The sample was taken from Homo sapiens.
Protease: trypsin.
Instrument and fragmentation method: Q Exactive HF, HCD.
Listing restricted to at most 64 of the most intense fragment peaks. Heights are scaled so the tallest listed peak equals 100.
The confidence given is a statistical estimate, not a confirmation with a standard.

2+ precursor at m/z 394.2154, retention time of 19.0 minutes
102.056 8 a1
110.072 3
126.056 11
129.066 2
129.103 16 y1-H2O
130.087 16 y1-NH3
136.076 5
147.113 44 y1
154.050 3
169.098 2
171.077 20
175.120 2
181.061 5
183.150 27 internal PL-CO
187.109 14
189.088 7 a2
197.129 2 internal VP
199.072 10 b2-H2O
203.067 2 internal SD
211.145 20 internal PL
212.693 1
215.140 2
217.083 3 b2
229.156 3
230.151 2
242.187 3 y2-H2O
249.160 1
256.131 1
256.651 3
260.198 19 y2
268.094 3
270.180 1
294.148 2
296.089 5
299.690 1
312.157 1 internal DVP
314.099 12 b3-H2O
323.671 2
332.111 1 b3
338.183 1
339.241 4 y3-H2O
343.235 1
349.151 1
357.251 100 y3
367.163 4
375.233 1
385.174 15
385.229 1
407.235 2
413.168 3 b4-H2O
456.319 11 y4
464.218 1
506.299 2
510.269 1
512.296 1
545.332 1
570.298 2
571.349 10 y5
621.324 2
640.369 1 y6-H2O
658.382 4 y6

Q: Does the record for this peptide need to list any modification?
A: No reportable modification.

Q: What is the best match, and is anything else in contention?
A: ESDVPLK
Assignment confidence: confident, 99%

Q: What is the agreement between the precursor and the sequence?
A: The theoretical m/z is 394.2134, which gives an error of +5.0 ppm.

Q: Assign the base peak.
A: m/z 357.251 is labelled y3, which refers to the last 3 residues (PLK), charge 1+.

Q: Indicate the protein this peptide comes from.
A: Myeloid-derived growth factor (MYDGF, Q969H8), residues 131 to 137.

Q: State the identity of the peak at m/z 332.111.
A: The peak at m/z 332.111 comes from b3, that is, the first 3 residues (ESD), charge 1+.